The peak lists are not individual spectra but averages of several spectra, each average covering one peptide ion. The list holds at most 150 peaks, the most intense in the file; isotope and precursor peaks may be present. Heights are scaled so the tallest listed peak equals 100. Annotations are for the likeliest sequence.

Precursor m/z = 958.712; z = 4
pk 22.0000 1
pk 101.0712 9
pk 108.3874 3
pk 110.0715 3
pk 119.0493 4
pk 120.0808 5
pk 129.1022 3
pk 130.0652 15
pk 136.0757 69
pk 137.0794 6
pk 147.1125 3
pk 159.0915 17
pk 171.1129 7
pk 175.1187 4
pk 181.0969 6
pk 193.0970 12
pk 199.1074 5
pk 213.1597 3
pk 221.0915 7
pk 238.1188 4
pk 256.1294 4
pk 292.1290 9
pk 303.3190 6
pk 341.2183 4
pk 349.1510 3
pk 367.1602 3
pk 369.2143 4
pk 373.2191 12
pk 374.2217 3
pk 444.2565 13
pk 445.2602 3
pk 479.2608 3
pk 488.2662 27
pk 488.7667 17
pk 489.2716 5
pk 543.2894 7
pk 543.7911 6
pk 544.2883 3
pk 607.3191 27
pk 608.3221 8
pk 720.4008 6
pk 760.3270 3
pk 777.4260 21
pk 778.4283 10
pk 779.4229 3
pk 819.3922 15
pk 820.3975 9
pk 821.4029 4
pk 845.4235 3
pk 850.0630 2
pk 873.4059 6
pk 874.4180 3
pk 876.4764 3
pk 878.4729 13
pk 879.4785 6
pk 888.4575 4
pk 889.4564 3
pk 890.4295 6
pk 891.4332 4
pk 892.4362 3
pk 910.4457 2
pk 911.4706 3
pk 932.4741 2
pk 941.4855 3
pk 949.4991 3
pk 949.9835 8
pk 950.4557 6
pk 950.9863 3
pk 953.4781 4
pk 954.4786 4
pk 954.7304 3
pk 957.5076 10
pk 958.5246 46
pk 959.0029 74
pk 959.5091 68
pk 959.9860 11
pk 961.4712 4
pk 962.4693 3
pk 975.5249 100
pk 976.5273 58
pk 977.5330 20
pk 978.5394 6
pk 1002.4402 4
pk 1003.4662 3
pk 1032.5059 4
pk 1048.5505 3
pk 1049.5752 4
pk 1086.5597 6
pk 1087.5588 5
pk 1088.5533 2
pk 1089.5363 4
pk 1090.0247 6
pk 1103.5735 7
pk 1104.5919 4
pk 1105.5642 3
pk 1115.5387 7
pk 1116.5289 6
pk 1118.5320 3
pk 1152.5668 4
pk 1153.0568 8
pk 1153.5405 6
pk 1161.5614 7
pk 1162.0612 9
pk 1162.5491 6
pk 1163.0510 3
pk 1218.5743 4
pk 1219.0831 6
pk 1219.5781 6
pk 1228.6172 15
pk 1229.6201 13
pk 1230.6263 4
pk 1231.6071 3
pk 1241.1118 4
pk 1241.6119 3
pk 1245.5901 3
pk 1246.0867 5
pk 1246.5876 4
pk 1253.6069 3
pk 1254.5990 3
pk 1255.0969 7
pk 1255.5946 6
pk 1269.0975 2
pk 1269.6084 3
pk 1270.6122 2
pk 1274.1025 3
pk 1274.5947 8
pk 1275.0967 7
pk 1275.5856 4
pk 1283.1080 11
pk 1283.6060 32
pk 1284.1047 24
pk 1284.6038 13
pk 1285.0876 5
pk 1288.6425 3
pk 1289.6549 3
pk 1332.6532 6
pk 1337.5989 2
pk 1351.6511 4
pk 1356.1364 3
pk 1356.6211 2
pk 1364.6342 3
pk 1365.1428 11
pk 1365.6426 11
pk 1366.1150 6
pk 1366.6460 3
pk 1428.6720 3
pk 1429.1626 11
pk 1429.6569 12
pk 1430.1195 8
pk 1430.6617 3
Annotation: y1 = 175.1187, y3 = 373.2191, y4 = 444.2565, y5 = 607.3191, y6 = 720.4008, y7 = 777.4260, y8 = 878.4729, y9 = 975.5249, y9++ = 488.2662, y10 = 1103.5735, b6 = 760.3270, b7 = 873.4059, b8 = 1002.4402, b9 = 1115.5387, b10 = 1228.6172, b15++ = 910.4457, b17++ = 1032.5059, b18++ = 1090.0247, b19++ = 1118.5320, b21++ = 1255.0969, b22++ = 1283.6060, b23++ = 1365.1428, b24++ = 1429.1626, y9-H2O++ = 479.2608, y10-NH3 = 1086.5597, y10-H2O++ = 543.2894, b16-NH3++ = 950.4557, b20-NH3++ = 1153.5405, b22-H2O++ = 1274.5947, b23-H2O++ = 1356.1364, b23-NH3++ = 1356.6211, a7 = 845.4235, int(GL) = 171.1129, int(PT-H2O) = 181.0969, int(GY-CO) = 193.0970, int(PT) = 199.1074, int(GY) = 221.0915, int(PTG-H2O) = 238.1188, int(PTG) = 256.1294, int(YQ) = 292.1290, int(GYQ) = 349.1510, int(PTGL) = 369.2143, imm Q = 101.0712, imm H = 110.0715, imm F = 120.0808, imm Y = 136.0757, imm W = 159.0915, imm Y iso1 = 137.0794, y3 iso1 = 374.2217, y4 iso1 = 445.2602, y9++ iso1 = 488.7667, y9++ iso2 = 489.2716, y10-H2O++ iso1 = 543.7911, y10-H2O++ iso2 = 544.2883, y5 iso1 = 608.3221, y7 iso1 = 778.4283, y7 iso2 = 779.4229, b7 iso1 = 874.4180, y8 iso1 = 879.4785, y9 iso1 = 976.5273, y9 iso2 = 977.5330, y9 iso3 = 978.5394, y10-NH3 iso1 = 1087.5588, y10-NH3 iso2 = 1088.5533, y10 iso1 = 1104.5919, b9 iso1 = 1116.5289, b10 iso1 = 1229.6201, b10 iso2 = 1230.6263, b21++ iso1 = 1255.5946, b22-H2O++ iso1 = 1275.0967, b22-H2O++ iso2 = 1275.5856, b22++ iso1 = 1284.1047, b22++ iso2 = 1284.6038, b22++ iso3 = 1285.0876, b23++ iso1 = 1365.6426, b24++ iso1 = 1429.6569
Top hit: WMGFTHLELLPIN(+0.98)EHPFDGSWGYQPTGLYAPTR (99%)
Chemical formula: C180H251N43O49S
Calculated mass: 3830.8192 Da
Share of listed intensity explained: 62%
Backbone bonds with an ion: 20 of 32
Source protein: 1,4-alpha-glucan branching enzyme GlgB (glgB, P07762)
Location: 278-310
Order taken from the database: W1-H6, P11-H15, P16-F17, S20-W21, P31-T32

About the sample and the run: The origin of the sample is Escherichia coli. Spectra were acquired by HCD fragmentation.